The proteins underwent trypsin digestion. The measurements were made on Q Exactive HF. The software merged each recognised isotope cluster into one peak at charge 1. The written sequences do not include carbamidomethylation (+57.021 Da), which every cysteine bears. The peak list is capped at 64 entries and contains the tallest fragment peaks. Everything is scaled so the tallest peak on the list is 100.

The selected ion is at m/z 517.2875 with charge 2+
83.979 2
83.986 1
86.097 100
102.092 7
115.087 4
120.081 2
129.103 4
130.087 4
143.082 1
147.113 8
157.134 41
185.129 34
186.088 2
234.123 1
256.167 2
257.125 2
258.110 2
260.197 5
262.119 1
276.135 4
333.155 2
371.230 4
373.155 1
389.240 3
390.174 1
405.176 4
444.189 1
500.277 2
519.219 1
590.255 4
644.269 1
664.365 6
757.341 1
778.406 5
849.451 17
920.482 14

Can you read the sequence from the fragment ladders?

The precursor's neutral mass is 1032.560 Da, given m/z 517.2875 and charge 2+.

y ladder, starting at 19.018 for water plus a proton, read from the C-terminus:
y1 147.113: +128.095 = K
y2 260.197: +113.084 = L/I
y3 389.240: +129.043 = E
y5 664.365: +275.125 = a gap (could be F + Q, or K + M(+15.99), in either order)
y6 778.406: +114.041 = N
y7 849.451: +71.045 = A
y8 920.482: +71.031 = A
Last y -> MH+ (whole peptide): 113.09 = L/I

With a proton (1.007) as the starting point, the b ladder from the N-terminus reads:
b2 185.129: +184.122 = a gap (could be A + L/I, in either order)
b3 256.167: +71.038 = A

Sequence with mass gaps: LAAN(275.125 Da)ELK. Read L as L or I.

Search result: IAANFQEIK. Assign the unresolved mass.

275.125 Da is FQ, whose residues add up to 275.127.
The whole peptide comes to 1032.560 Da, against 1032.560 measured.

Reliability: firm, 99%
Assigned peaks:
y1	147.113
y2	260.197
y3	389.240
y5	664.365
y6	778.406
y7	849.451
y8	920.482
b2	185.129
b3	256.167
y1-H2O	129.103
y1-NH3	130.087
y3-H2O	371.230
y4-NH3	500.277
b7-NH3	757.341
a2	157.134
int(AA-CO)	115.087
int(AA)	143.082
int(AN)	186.088
int(NF-CO)	234.123
int(AAN)	257.125
int(QE)	258.110
int(NF)	262.119
int(FQ)	276.135
int(ANF)	333.155
int(NFQ)	390.174
int(FQE)	405.176
int(NFQE)	519.219
imm(L/I)	86.097
imm(F)	120.081